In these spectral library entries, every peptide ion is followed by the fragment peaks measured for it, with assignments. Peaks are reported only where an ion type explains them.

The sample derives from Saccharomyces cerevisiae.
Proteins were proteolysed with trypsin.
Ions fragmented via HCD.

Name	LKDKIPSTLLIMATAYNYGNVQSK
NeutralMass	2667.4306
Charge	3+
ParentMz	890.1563
m/e|RA|assignment
129.103|81|y(1)-H2O
136.077|55|immonium Y
362.206|34|y(3)
461.264|31|y(4)
555.354|56|b(10)++
580.387|37|b(5)-H2O
598.397|93|b(5)
632.345|43|y(6)
795.409|56|y(7)
909.456|71|y(8)
996.611|41|b(9)
1055.492|35|y(9)-NH3
1072.508|100|y(9)
1109.710|74|b(10)
1143.549|53|y(10)
1222.801|41|b(11)
1244.600|83|y(11)
1298.614|28|y(12)-NH3
1446.704|35|y(13)
Certainty: confident, 99%

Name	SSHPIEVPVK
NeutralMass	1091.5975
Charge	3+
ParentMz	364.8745
m/e|RA|assignment
102.056|37|immonium E
110.072|39|immonium H
129.103|90|y(1)-H2O
130.087|43|y(1)-NH3
147.114|100|y(1)
172.122|21|y(3)++
246.183|43|y(2)
312.132|25|b(3)
343.235|62|y(3)
522.267|16|b(5)
651.314|41|b(6)
781.484|13|y(7)
Certainty: confident, 99%

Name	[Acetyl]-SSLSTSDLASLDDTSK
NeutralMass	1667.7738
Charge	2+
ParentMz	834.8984
m/e|RA|assignment
129.103|16|y(1)-H2O
147.114|9|y(1)
157.134|9|int(LA-CO)
173.129|22|int(SL-CO)
185.130|8|int(LA)
189.088|8|a(2)
199.072|52|b(2)-H2O
201.125|20|int(SL)
217.082|12|b(2)
234.146|21|y(2)
270.146|15|int(SLS-H2O)
288.156|9|int(SLS)
302.173|27|a(3)
312.157|54|b(3)-H2O
330.167|60|b(3)
335.194|26|y(3)
391.146|8|int(STSD)
399.189|41|b(4)-H2O
417.200|34|b(4)
450.222|34|y(4)
500.234|25|b(5)-H2O
565.248|53|y(5)
587.270|10|b(6)-H2O
678.334|33|y(6)
702.295|10|b(7)-H2O
747.356|10|y(7)-H2O
765.366|100|y(7)
818.392|10|y(8)-H2O
949.489|42|y(9)
1064.516|37|y(10)
1151.548|60|y(11)
1252.594|49|y(12)
1321.618|13|y(13)-H2O
1339.627|55|y(13)
Certainty: confident, 99%

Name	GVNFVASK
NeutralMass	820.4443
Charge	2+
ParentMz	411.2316
m/e|RA|assignment
120.081|3|immonium F
129.103|100|a(2)
130.087|3|y(1)-NH3
147.113|6|y(1)
157.098|16|b(2)
216.136|3|y(2)-H2O
219.150|1|int(FV-CO)
234.124|8|int(NF-CO)
234.146|10|y(2)
247.146|2|int(FV)
262.120|13|int(NF)
271.141|4|b(3)
287.173|2|y(3)-H2O
305.183|22|y(3)
361.189|13|int(VNF)
404.252|14|y(4)
432.226|3|int(NFVA)
551.321|10|y(5)
647.349|1|y(6)-H2O
648.339|9|y(6)-NH3
665.364|32|y(6)
Certainty: confident, 99%